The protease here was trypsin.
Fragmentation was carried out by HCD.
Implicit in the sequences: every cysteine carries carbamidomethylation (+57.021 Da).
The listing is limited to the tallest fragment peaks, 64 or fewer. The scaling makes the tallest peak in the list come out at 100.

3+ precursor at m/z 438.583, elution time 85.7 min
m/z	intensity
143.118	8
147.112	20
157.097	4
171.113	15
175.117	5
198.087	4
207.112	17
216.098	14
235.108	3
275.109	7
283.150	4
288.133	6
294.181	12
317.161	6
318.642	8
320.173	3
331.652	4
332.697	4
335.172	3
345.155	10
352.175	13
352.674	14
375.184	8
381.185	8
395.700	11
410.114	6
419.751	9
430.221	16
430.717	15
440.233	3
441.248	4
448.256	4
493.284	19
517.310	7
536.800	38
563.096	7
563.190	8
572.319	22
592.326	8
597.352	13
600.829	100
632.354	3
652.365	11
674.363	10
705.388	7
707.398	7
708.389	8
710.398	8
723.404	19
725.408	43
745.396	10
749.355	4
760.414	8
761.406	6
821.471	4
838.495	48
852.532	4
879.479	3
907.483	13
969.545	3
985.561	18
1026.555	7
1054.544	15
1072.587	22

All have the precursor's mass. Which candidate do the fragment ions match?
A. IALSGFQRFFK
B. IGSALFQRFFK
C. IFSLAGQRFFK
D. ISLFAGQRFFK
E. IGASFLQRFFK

Option E. In terms of matched b and y ions, the counts are 6 for A, 10 for B, 6 for C, 6 for D and 14 for E.

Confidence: 0.99
Peak identities: 147.11 y1; 294.18 y2; 441.25 y3; 597.35 y4; 725.41 y5; 838.50 y6; 419.75 y6^2; 985.56 y7; 493.28 y7^2; 1072.59 y8; 536.80 y8^2; 572.32 y9^2; 600.83 y10^2; 171.11 b2; 821.47 y6-17; 143.12 a2; 198.09 GAS-18 internal; 207.11 SF-28 internal; 216.10 GAS internal; 235.11 SF internal